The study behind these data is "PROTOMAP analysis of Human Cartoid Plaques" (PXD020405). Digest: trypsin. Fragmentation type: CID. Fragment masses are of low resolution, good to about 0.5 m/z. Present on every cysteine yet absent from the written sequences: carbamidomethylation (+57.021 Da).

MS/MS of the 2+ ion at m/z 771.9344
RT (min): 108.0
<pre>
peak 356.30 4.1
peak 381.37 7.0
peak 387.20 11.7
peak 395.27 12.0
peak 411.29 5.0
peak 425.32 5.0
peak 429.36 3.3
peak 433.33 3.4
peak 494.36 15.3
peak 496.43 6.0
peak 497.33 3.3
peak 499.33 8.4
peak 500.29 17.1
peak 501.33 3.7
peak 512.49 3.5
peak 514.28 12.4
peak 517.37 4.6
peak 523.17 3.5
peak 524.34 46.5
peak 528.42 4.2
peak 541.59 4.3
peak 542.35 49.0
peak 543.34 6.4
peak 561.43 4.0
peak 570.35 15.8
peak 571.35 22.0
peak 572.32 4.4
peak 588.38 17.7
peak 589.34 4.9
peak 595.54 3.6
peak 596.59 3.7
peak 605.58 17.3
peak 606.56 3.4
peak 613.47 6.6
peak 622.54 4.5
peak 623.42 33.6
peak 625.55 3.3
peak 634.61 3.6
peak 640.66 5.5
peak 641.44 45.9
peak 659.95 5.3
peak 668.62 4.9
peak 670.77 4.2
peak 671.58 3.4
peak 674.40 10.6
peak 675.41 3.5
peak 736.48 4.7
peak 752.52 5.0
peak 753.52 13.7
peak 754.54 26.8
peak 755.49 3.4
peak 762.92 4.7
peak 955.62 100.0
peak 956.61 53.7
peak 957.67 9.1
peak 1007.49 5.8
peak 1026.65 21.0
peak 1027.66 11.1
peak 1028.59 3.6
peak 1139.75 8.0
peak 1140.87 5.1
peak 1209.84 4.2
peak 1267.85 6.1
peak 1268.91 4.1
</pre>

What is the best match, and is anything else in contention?
* QFQLAPAILQGQTK	0.99

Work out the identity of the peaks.
b3-NH3+	387.20
y4+	433.33
b4-H2O+	499.33
b4-NH3+	500.29
b4-NH3+ M+1	501.33
y10++	514.28
b4+	517.37
y5+	561.43
b5-H2O+	570.35
b5-NH3+	571.35
b5-NH3+ M+1	572.32
b5+	588.38
b5+ M+1	589.34
y12++	634.61
y6+	674.40
y6+ M+1	675.41
y9+	955.62
y9+ M+1	956.61
y10+	1026.65
y10+ M+1	1027.66

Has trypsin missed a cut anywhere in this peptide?
Missed sites: 0.